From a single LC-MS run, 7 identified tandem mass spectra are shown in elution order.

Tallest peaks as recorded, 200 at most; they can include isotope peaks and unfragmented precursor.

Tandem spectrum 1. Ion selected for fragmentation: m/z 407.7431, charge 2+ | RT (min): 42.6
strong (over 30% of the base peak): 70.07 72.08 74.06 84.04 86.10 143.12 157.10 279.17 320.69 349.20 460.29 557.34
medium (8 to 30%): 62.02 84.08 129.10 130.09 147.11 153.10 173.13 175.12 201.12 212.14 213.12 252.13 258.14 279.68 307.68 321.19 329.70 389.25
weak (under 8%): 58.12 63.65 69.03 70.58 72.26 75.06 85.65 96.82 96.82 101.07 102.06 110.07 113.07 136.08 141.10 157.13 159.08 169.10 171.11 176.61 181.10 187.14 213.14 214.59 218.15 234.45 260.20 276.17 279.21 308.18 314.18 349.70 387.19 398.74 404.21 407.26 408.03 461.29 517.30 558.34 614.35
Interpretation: VGTPAITR
How sure: 99%
Alternative assignments: none in contention
Formula: C35H63N11O11 | Backbone bonds with an ion: 6 of 7
Labelled peaks: 175.12 [y1], 276.17 [y2], 389.25 [y3], 460.29 [y4], 557.34 [y5], 279.17 [y5++], 329.70 [y6++], 157.10 [b2], 258.14 [b3], 320.69 [y6-H2O++], 349.20 [y7-H2O++], 129.10 [a2], 398.74 [precursor-H2O++], 141.10 [PA-CO internal], 159.08 [GT internal], 169.10 [PA internal], 70.07 [P immonium], 72.08 [V immonium], 74.06 [T immonium], 86.10 [L/I immonium], 279.68 [y5++ iso1], 321.19 [y6-H2O++ iso1], 349.70 [y7-H2O++ iso1], 461.29 [y4 iso1], 558.34 [y5 iso1]

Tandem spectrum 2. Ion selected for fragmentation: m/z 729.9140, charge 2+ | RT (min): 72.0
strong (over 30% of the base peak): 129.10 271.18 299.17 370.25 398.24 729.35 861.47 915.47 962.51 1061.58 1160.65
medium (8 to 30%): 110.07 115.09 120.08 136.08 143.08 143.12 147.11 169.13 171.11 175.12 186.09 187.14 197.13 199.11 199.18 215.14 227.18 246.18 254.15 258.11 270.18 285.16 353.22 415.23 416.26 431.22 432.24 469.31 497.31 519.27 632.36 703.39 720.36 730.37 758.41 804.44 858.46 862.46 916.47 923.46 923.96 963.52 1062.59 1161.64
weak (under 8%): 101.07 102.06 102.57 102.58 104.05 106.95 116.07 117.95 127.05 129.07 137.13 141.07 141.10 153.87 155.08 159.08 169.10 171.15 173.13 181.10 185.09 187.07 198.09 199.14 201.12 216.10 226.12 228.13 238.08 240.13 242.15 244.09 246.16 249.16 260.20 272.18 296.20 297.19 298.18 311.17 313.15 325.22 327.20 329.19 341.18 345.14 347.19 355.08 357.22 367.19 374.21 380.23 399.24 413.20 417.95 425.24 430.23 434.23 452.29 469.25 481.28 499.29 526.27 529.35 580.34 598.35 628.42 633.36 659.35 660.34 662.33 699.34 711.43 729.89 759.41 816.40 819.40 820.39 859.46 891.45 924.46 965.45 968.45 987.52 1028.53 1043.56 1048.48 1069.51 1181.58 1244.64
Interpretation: GAGLVVTGTALSGEVK
How sure: 99%
Alternative assignments: none in contention
Formula: C63H111N17O22 | Backbone bonds with an ion: 13 of 15
Labelled peaks: 147.11 [y1], 246.18 [y2], 432.24 [y4], 519.27 [y5], 632.36 [y6], 703.39 [y7], 804.44 [y8], 861.47 [y9], 962.51 [y10], 1061.58 [y11], 1160.65 [y12], 129.07 [b2], 186.09 [b3], 299.17 [b4], 398.24 [b5], 497.31 [b6], 598.35 [b7], 129.10 [y1-H2O], 357.22 [y3-H2O], 1043.56 [y11-H2O], 380.23 [b5-H2O], 580.34 [b7-H2O], 101.07 [a2], 271.18 [a4], 370.25 [a5], 469.31 [a6], 141.07 [TG-H2O internal], 143.12 [GL-CO internal], 159.08 [TG internal], 171.11 [GL internal], 171.15 [VV-CO internal], 173.13 [VT-CO internal], 187.07 [GE internal], 199.14 [VV internal], 201.12 [VT internal], 242.15 [AGL internal], 270.18 [GLV internal], 102.06 [E immonium], 272.18 [a4 iso1], 399.24 [b5 iso1], 633.36 [y6 iso1], 862.46 [y9 iso1], 963.52 [y10 iso1], 1062.59 [y11 iso1]
Further peaks fit a co-eluting peptide: AAPTPAKPM[+15.9949]GPNDYMVIGLAR (3+), giving 143.08 [b2], 175.12 [y1], 240.13 [b3], 246.16 [y2], 341.18 [b4], 416.26 [y4], 529.35 [y5], 628.42 [y6]

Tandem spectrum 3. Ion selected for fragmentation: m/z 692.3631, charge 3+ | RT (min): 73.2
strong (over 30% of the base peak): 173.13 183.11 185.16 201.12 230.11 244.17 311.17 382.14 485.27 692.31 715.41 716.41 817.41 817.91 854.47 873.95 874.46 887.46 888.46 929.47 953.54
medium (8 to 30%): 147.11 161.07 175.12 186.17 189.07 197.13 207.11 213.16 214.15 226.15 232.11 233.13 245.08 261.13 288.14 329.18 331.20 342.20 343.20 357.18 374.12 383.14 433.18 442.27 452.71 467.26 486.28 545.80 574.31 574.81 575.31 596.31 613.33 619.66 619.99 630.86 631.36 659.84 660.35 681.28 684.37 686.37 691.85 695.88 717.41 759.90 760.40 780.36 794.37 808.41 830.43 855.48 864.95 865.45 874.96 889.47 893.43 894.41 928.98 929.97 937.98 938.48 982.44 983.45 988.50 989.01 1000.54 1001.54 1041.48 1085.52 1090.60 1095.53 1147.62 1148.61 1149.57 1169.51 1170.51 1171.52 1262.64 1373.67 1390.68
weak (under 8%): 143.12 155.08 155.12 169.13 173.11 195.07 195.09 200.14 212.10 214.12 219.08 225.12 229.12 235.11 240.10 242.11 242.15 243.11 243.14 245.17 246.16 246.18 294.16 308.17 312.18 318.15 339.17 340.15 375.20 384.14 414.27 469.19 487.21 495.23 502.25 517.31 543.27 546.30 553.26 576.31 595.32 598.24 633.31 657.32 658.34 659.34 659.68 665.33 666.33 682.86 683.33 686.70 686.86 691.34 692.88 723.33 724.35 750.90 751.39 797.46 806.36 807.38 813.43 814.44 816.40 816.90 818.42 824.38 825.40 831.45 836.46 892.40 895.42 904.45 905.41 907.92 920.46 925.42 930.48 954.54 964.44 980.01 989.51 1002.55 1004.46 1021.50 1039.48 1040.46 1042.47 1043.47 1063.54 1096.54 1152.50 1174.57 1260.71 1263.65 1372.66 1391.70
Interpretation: VTQLDEELGHVGLAQPGSPK
How sure: 99%
Alternative assignments: none in contention
Formula: C90H147N25O31 | Backbone bonds with an ion: 17 of 19
Labelled peaks: 147.11 [y1], 244.17 [y2], 331.20 [y3], 485.27 [y5], 243.14 [y5++], 613.33 [y6], 684.37 [y7], 797.46 [y8], 854.47 [y9], 953.54 [y10], 1090.60 [y11], 545.80 [y11++], 1147.62 [y12], 574.31 [y12++], 1260.71 [y13], 630.86 [y13++], 759.90 [y15++], 817.41 [y16++], 873.95 [y17++], 937.98 [y18++], 988.50 [y19++], 659.34 [y19+++], 201.12 [b2], 329.18 [b3], 442.27 [b4], 226.15 [y2-H2O], 467.26 [y5-H2O], 595.32 [y6-H2O], 596.31 [y6-NH3], 836.46 [y9-H2O], 686.86 [y14-NH3++], 750.90 [y15-H2O++], 808.41 [y16-H2O++], 864.95 [y17-H2O++], 928.98 [y18-H2O++], 929.47 [y18-NH3++], 980.01 [y19-NH3++], 183.11 [b2-H2O], 311.17 [b3-H2O], 553.26 [b10-NH3++], 173.13 [a2], 414.27 [a4], 686.37 [precursor-H2O+++], 155.08 [PG internal], 195.09 [GH internal], 212.10 [TQ-H2O internal], 214.15 [QL-CO internal], 229.12 [LD internal], 230.11 [TQ internal], 242.11 [PGS internal], 242.15 [QL internal], 245.08 [DE internal], 294.16 [GHV internal], 308.17 [LGH internal], 339.17 [PGSP internal], 343.20 [TQL internal], 357.18 [QLD internal], 374.12 [DEE internal], 487.21 [LDEE internal], 245.17 [y2 iso1], 312.18 [b3-H2O iso1], 486.28 [y5 iso1], 546.30 [y11++ iso1], 631.36 [y13++ iso1], 659.68 [y19+++ iso1], 686.70 [precursor-H2O+++ iso1], 751.39 [y15-H2O++ iso1], 760.40 [y15++ iso1], 817.91 [y16++ iso1], 818.42 [y16++ iso2], 855.48 [y9 iso1], 865.45 [y17-H2O++ iso1], 874.46 [y17++ iso1], 874.96 [y17++ iso2], 929.97 [y18-NH3++ iso1], 930.48 [y18-NH3++ iso2], 938.48 [y18++ iso1], 954.54 [y10 iso1], 989.01 [y19++ iso1], 989.51 [y19++ iso2], 1148.61 [y12 iso1]

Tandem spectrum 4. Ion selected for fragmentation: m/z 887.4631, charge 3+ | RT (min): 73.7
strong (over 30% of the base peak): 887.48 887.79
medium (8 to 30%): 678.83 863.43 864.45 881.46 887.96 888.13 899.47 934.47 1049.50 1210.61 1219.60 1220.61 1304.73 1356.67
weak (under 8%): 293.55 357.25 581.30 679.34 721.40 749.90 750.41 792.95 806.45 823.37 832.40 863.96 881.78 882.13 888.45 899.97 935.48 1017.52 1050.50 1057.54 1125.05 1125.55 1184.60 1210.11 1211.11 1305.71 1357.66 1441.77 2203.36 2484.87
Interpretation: KLGLTNTTFQTVHGLDAPGQFSTAR
How sure: 90%
Alternative assignments: none in contention
Formula: C117H186N34O37 | Backbone bonds with an ion: 10 of 24
Labelled peaks: 581.30 [y5], 863.43 [y8], 934.47 [y9], 1049.50 [y10], 1219.60 [y12], 1356.67 [y13], 678.83 [y13++], 1017.52 [y19++], 1125.05 [y21++], 1210.11 [y23++], 1304.73 [b12], 1441.77 [b13], 721.40 [b13++], 749.90 [b14++], 806.45 [b15++], 863.96 [b16++], 899.47 [b17++], 881.46 [precursor-H2O+++], 881.78 [precursor-NH3+++], 679.34 [y13++ iso1], 899.97 [b17++ iso1], 935.48 [y9 iso1], 1050.50 [y10 iso1], 1125.55 [y21++ iso1], 1220.61 [y12 iso1], 1357.66 [y13 iso1]

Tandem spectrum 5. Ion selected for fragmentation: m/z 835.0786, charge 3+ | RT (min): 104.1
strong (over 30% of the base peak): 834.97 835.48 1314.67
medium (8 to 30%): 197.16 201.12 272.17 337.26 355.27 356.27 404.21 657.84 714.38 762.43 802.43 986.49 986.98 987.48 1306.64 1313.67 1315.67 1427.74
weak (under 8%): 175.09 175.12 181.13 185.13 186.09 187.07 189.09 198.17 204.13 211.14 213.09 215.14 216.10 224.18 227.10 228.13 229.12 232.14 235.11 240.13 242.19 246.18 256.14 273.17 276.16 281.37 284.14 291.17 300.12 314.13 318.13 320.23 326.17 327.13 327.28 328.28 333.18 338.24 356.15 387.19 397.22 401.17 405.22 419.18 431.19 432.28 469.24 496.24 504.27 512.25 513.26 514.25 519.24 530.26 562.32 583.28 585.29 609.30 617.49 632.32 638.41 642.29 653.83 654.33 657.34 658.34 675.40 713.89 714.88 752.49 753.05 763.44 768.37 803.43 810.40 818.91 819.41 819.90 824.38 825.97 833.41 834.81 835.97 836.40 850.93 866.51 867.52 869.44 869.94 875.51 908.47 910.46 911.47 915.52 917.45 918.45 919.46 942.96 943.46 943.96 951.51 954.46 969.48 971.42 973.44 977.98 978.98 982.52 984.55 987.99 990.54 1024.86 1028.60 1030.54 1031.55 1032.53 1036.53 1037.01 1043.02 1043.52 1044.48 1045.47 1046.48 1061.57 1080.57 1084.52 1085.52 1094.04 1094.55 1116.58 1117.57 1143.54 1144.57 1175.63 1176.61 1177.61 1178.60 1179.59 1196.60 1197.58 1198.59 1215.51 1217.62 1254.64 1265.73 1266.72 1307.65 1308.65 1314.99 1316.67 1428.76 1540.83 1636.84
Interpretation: GQMPEDEIALLPEEYQVESVVK
How sure: 90%
Alternative assignments: none in contention
Formula: C110H175N25O39S | Backbone bonds with an ion: 9 of 21
Labelled peaks: 246.18 [y2], 432.28 [y4], 951.51 [y8], 1080.57 [y9], 1306.64 [y11], 653.83 [y11++], 802.43 [y14++], 1094.04 [y19++], 186.09 [b2], 971.42 [b9], 1197.58 [b11], 1036.53 [y18-H2O++], 1037.01 [y18-NH3++], 1179.59 [b11-H2O], 654.33 [y11++ iso1], 1094.55 [y19++ iso1], 1198.59 [b11 iso1], 1307.65 [y11 iso1], 1308.65 [y11 iso2]

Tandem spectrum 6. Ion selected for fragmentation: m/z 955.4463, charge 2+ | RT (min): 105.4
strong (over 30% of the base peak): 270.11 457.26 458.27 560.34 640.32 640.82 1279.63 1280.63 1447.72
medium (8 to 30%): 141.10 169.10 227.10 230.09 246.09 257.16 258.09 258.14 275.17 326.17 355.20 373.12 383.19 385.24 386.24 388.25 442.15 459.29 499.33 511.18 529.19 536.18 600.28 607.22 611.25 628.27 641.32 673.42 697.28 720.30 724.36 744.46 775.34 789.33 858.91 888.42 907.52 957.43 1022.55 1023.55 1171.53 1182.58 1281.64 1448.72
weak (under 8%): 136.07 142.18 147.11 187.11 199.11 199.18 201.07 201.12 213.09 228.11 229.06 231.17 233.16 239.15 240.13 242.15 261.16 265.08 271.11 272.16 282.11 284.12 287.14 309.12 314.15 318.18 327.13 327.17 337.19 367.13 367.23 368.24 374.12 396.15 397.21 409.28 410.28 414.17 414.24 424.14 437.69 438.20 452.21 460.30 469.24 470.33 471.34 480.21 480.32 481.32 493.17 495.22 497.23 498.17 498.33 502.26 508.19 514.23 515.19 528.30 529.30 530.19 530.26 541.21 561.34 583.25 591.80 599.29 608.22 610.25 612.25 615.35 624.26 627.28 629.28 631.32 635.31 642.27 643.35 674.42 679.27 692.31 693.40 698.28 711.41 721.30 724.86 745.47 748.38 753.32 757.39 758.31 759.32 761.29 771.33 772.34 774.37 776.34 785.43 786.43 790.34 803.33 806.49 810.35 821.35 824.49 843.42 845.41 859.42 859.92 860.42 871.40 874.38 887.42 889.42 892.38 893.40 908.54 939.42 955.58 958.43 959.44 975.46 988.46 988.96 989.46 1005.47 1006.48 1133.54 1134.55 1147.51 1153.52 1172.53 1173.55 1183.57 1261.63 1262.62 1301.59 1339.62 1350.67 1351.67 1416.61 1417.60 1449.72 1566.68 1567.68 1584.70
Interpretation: DIPGFC[+57.0215]TFM[+15.9949]EHELVAK
How sure: 90%
Alternative assignments: none in contention
Formula: C85H128N20O26S2 | Backbone bonds with an ion: 4 of 15
Labelled peaks: 147.11 [y1], 326.17 [b3], 383.19 [b4], 530.26 [b5], 1567.68 [y13-NH3], 201.12 [a2], 355.20 [a4], 502.26 [a5], 327.17 [b3 iso1]

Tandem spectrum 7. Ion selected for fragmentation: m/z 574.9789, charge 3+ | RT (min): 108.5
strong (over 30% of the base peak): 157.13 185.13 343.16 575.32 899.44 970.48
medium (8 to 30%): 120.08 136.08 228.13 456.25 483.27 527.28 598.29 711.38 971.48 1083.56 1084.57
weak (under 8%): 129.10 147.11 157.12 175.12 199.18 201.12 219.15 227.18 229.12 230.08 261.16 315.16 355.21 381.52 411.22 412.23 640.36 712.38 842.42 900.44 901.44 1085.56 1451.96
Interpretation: AIINDILAGMLDAGHAK
How sure: 99%
Alternative assignments: none in contention
Formula: C75H127N21O23S | Backbone bonds with an ion: 12 of 16
Labelled peaks: 147.11 [y1], 355.21 [y3], 412.23 [y4], 483.27 [y5], 598.29 [y6], 711.38 [y7], 842.42 [y8], 899.44 [y9], 970.48 [y10], 1083.56 [y11], 185.13 [b2], 527.28 [b5], 640.36 [b6], 129.10 [y1-H2O], 201.12 [y2-NH3], 157.13 [a2], 199.18 [II-CO internal], 227.18 [II internal], 228.13 [IN internal], 229.12 [DI internal], 230.08 [ND internal], 343.16 [IND internal], 456.25 [IIND internal], 712.38 [y7 iso1], 900.44 [y9 iso1], 971.48 [y10 iso1]

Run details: The material is from Escherichia coli. Experimental condition: strain: K-12; material: cell pellet; medium: M9 minimal medium with glucose. Digestion protease: trypsin. Peptides were fragmented with HCD and the spectra were recorded on Q Exactive Plus.